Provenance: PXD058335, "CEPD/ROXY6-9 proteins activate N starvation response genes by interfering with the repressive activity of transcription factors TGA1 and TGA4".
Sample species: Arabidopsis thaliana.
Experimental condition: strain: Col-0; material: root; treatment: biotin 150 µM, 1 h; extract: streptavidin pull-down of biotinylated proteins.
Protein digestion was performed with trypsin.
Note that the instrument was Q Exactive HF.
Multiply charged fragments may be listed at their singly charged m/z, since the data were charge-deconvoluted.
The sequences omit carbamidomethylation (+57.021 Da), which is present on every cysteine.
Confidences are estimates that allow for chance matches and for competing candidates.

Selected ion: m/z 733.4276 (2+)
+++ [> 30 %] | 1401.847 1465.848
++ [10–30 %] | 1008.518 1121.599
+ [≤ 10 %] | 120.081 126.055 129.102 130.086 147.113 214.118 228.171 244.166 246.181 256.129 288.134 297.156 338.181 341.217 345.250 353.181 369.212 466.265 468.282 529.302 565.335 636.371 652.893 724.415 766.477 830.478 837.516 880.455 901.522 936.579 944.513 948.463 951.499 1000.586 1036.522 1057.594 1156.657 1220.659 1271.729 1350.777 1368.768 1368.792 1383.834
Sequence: PPGTIVAPM[Oxidation]AGLVVK
Est. probability: 0.98
Runners-up: none found
Mods: oxidation on M9 | Elemental formula: C67H116N16O18S | Calculated mass: 1464.8374 Da | Mass error: +2.2 ppm | Peptide ends: one end was not made by the enzyme
What each peak is: 129.102 -> y1-H2O, 130.086 -> y1-NH3, 147.113 -> y1, 228.171 -> y2-H2O, 246.181 -> y2, 256.129 -> int PGT, 341.217 -> int AGLV, 345.250 -> y3, 353.181 -> b4, 369.212 -> int PGTI, 466.265 -> b5, 468.282 -> int PGTIV, 565.335 -> b6, 636.371 -> b7, 724.415 -> precursor-H2O^2+, 766.477 -> y8-CH4SO, 830.478 -> y8, 837.516 -> y9-CH4SO, 880.455 -> b9, 901.522 -> y9, 944.513 -> b11-CH4SO, 951.499 -> b10, 1000.586 -> y10, 1008.518 -> b11, 1121.599 -> b12, 1220.659 -> b13, 1271.729 -> y13, 1350.777 -> y14-H2O, 1368.792 -> y14, 1465.848 -> precursor